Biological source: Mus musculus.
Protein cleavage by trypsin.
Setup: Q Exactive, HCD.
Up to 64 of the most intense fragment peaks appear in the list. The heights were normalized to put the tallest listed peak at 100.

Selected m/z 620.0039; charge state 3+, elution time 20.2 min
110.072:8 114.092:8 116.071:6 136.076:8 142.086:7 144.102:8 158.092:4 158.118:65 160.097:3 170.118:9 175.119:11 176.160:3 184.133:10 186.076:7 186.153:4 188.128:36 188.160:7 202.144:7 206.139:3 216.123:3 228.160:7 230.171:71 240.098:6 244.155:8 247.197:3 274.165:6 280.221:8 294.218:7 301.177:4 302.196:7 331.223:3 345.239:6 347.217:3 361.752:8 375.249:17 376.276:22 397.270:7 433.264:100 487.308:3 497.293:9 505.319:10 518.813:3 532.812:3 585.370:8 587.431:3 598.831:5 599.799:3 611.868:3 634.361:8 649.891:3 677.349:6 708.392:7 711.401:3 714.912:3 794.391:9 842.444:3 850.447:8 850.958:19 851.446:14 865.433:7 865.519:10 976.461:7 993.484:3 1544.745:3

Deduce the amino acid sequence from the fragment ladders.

The precursor ion at m/z 620.0039 carries charge 3+, so its neutral mass is 1856.990 Da.

The y ions, taken from the C-terminus, build up from water plus a proton (19.018):
y1 376.276: +357.258 = K(+229.16)
y2 505.319: +129.043 = E
y3 634.361: +129.042 = E
y4 794.391: +160.030 = C(+57.02)
y5 865.433: +71.042 = A
y6 993.484: +128.051 = Q
Step from the final y ion to the whole peptide (MH+): 864.51 = unidentified residues

We read the b series from the N-terminus, starting from a proton (1.007):
b1 587.431: +586.424 = K(+229.16) with the terminal +229.16
b3 865.519: +278.088 = maybe D + Y, or M + M(+15.99); order not shown

Combined: [+229.1629]-K[+229.1629]<gap 278.088>QAC[+57.0215]EEK[+229.1629]. These steps give only the mass of each gap.

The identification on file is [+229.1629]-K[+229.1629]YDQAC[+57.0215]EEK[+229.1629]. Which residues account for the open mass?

Gap 278.088 -> YD (278.090)
Whole peptide: calculated 1856.991 Da, measured 1856.990.

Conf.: 0.99
Ion assignments: 136.08 Y immonium, 230.17 cleaved tag, 244.16 y_2-H2O 2+, 294.22 b_1 2+, 376.28 y_1, 433.26 b_3 2+, 487.31 y_2-H2O, 497.29 b_4 2+, 505.32 y_2, 532.81 b_5 2+, 587.43 b_1, 634.36 y_3, 677.35 b_7 2+, 794.39 y_4, 865.43 y_5, 865.52 b_3, 976.46 y_6-NH3, 993.48 y_6